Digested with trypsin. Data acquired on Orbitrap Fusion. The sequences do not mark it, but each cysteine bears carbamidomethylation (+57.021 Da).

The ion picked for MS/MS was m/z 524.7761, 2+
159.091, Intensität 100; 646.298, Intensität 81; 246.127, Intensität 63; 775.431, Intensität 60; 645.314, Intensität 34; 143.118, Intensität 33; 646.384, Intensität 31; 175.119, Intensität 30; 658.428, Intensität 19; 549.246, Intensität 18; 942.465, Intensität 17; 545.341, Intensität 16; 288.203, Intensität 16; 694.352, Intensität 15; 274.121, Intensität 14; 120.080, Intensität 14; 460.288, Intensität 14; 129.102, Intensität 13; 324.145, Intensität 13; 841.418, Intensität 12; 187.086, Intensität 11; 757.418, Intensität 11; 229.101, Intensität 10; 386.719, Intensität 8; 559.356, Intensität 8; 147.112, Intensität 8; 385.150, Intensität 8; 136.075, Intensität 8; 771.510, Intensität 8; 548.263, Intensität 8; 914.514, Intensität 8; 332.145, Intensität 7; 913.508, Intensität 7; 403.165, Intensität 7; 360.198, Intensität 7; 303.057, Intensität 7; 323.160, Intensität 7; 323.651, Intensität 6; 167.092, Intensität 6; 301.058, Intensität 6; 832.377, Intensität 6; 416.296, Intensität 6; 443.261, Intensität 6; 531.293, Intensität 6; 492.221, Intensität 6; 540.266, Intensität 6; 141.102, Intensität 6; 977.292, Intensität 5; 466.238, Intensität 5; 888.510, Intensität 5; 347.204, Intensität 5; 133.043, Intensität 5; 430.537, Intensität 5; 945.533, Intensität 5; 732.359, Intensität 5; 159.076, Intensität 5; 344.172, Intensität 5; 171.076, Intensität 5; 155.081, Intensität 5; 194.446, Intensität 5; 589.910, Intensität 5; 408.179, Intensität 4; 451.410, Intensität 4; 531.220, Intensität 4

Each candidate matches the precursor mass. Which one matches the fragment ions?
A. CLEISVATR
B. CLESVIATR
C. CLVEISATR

B

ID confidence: 99%
Fragment annotation: 133.04 -> a1, 175.12 -> y1, 246.13 -> a2, 274.12 -> b2, 347.20 -> y3, 385.15 -> b3-H2O, 403.17 -> b3, 443.26 -> y4-NH3, 460.29 -> y4, 559.36 -> y5, 646.38 -> y6, 757.42 -> y7-H2O, 775.43 -> y7, 888.51 -> y8